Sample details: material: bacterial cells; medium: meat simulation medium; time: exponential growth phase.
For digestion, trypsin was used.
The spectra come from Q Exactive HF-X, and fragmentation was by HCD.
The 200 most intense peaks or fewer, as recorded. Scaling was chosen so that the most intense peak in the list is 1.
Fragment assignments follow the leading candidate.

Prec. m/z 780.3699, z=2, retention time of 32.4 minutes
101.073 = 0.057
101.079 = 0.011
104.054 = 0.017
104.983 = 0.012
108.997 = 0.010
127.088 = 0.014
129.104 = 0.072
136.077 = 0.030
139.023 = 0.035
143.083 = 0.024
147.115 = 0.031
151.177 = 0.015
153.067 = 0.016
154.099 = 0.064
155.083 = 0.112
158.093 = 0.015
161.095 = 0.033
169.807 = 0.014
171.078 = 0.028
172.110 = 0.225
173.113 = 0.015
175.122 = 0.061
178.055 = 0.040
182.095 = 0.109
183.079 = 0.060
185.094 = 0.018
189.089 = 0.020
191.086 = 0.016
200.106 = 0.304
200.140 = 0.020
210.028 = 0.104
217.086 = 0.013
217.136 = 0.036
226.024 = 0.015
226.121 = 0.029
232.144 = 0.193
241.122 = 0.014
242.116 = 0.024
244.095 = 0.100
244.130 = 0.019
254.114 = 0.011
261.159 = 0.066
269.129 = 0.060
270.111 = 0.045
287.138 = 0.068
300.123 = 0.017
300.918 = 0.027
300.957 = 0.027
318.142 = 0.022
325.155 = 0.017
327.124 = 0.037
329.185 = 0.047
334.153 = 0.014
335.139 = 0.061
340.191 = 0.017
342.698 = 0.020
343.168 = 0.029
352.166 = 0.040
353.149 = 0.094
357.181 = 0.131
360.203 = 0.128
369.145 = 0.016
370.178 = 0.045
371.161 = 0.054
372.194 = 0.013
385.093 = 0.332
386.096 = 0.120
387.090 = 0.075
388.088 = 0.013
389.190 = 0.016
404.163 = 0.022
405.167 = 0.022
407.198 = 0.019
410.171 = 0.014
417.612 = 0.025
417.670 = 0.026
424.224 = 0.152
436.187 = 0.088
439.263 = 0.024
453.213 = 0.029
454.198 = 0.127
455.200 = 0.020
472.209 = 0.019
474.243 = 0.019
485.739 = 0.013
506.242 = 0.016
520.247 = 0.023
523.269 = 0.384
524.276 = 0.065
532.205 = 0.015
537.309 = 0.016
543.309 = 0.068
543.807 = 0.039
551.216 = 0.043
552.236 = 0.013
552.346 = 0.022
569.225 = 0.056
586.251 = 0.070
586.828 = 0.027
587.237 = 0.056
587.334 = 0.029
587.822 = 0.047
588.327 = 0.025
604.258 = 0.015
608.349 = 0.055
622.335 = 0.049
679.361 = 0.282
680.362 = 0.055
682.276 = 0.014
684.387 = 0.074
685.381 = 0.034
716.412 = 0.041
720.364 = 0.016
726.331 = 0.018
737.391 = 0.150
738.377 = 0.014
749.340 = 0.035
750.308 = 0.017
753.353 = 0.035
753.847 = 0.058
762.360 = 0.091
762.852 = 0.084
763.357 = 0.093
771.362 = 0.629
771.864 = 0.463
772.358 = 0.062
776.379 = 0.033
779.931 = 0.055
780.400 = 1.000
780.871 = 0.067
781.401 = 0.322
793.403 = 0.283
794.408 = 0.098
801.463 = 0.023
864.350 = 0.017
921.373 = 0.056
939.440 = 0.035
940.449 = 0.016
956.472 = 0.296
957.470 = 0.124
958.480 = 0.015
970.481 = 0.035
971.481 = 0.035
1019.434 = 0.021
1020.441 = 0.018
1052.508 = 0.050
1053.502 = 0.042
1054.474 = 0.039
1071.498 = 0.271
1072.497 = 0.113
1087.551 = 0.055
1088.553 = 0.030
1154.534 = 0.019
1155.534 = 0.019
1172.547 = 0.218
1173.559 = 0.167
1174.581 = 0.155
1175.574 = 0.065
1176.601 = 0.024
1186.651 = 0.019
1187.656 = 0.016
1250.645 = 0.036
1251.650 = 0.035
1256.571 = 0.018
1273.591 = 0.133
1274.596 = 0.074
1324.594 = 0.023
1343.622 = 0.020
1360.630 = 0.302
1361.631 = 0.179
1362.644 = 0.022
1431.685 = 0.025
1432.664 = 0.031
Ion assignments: 175.122 [y1] | 232.144 [y2] | 360.203 [y3] | 523.269 [y4] | 622.335 [y5] | 679.361 [y6] | 793.403 [y7] | 956.472 [y8] | 1071.498 [y9] | 1172.547 [y10] | 1273.591 [y11] | 1360.630 [y12] | 200.106 [b2] | 287.138 [b3] | 604.258 [b6] | 158.093 [y1-17] | 506.242 [y4-17] | 776.379 [y7-17] | 939.440 [y8-17] | 1054.474 [y9-17] | 1154.534 [y10-18] | 1256.571 [y11-17] | 182.095 [b2-18] | 183.079 [b2-17] | 269.129 [b3-18] | 270.111 [b3-17] | 370.178 [b4-18] | 371.161 [b4-17] | 472.209 [b5-17] | 586.251 [b6-18] | 587.237 [b6-17] | 750.308 [b7-17] | 864.350 [b8-17] | 921.373 [b9-17] | 101.073 [a1] | 172.110 [a2] | 771.362 [prec-18^2+] | 161.095 [int(ST-28)] | 171.078 [int(ST-18)] | 189.089 [int(ST)] | 217.086 [int(TD)] | 335.139 [int(YNG)] | 405.167 [int(STTD)] | 136.077 [immonium Y] | 173.113 [a2 M+1] | 524.276 [y4 M+1] | 680.362 [y6 M+1] | 771.864 [prec-18^2+ M+1] | 772.358 [prec-18^2+ M+2] | 794.408 [y7 M+1] | 940.449 [y8-17 M+1] | 957.470 [y8 M+1] | 958.480 [y8 M+2] | 1072.497 [y9 M+1] | 1155.534 [y10-18 M+1] | 1173.559 [y10 M+1] | 1274.596 [y11 M+1] | 1361.631 [y12 M+1] | 1362.644 [y12 M+2]
Rank 1: QASTTDYNGVYQGR (99%)
Modified residues: none; Chemical formula: C65H98N20O25; Calculated monoisotopic mass: 1558.7012 Da; Error: +15.4 ppm; Bonds covered: 12 of 13